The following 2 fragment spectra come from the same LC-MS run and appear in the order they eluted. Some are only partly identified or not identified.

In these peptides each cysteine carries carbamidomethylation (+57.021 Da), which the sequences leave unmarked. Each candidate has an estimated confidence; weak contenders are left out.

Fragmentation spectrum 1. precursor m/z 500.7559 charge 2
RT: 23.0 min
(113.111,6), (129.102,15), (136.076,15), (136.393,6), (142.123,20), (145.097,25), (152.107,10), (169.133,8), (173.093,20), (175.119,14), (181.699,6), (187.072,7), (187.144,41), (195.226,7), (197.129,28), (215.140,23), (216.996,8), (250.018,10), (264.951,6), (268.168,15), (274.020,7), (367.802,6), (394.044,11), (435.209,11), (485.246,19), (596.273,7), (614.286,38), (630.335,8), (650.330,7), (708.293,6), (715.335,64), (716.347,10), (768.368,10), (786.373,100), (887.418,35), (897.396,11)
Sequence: LTATED(-18.01)AAAR
Confidence in the match: strong
Other possibilities: nothing close
Modifications: dehydration on D6 | Formula: C41H69N13O16 | Theoretical neutral mass: 999.4985 Da | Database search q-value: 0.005 | Precursor neutral mass: 999.497 Da | Residues the ladder does not order: D6-A9
Marked peaks: 175.119 y1, 485.246 y5, 614.286 y6, 715.335 y7, 786.373 y8, 887.418 y9, 215.140 b2, 596.273 y6-H2O, 768.368 y8-H2O, 435.209 y9-H2O++, 197.129 b2-H2O, 268.168 b3-H2O, 187.144 a2, 145.097 int(TA-CO), 173.093 int(TA)

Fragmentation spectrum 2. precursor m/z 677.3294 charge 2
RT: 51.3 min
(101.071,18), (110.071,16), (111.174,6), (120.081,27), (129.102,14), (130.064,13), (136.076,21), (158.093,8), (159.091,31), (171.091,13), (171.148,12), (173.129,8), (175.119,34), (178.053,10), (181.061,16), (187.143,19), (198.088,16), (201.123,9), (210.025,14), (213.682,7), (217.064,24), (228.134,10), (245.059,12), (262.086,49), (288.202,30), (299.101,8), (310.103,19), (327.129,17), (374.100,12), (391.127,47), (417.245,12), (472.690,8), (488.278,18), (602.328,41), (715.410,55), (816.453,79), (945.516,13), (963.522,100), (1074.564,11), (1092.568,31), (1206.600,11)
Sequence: no reliable match
Precursor neutral mass: 1352.644 Da

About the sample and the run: Protease used: trypsin.